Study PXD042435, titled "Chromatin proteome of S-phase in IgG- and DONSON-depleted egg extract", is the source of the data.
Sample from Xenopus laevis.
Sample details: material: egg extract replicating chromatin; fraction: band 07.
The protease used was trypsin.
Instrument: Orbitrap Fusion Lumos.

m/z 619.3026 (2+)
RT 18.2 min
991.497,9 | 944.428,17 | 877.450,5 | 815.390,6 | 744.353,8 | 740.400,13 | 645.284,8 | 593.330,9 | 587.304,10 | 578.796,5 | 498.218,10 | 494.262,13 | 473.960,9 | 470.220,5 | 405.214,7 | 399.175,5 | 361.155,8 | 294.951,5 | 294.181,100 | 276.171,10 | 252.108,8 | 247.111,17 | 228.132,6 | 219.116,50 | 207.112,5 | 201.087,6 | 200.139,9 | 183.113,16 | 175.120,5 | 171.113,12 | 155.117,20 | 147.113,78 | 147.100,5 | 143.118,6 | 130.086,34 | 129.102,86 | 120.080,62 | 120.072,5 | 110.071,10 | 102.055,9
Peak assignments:
y1+ 147.113
y2+ 294.181
y4+ 494.262
y5+ 593.330
y6+ 740.400
y7+ 877.450
y8+ 991.497
b2+ 247.111
b3+ 361.155
b4+ 498.218
b5+ 645.284
b6+ 744.353
b7+ 815.390
b8+ 944.428
y1-H2O+ 129.102
y1-NH3+ 130.086
y2-H2O+ 276.171
y3-H2O+ 405.214
b2-CH4SO+ 183.113
a2+ 219.116
a4+ 470.220
parent-CH4SO++ 587.304
internal VA-CO 143.118
internal VA 171.113
internal AE 201.087
internal NH 252.108
internal NHF 399.175
immonium E 102.055
immonium H 110.071
immonium F 120.080
Best candidate: M[Oxidation]VNHFVAEFK (very strong, 99%)
Modifications: oxidation on M1
Formula: C57H84N14O15S
Calculated monoisotopic mass: 1236.5961 Da
Matched intensity: 90%
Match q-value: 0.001
Precursor neutral mass: 1236.591 Da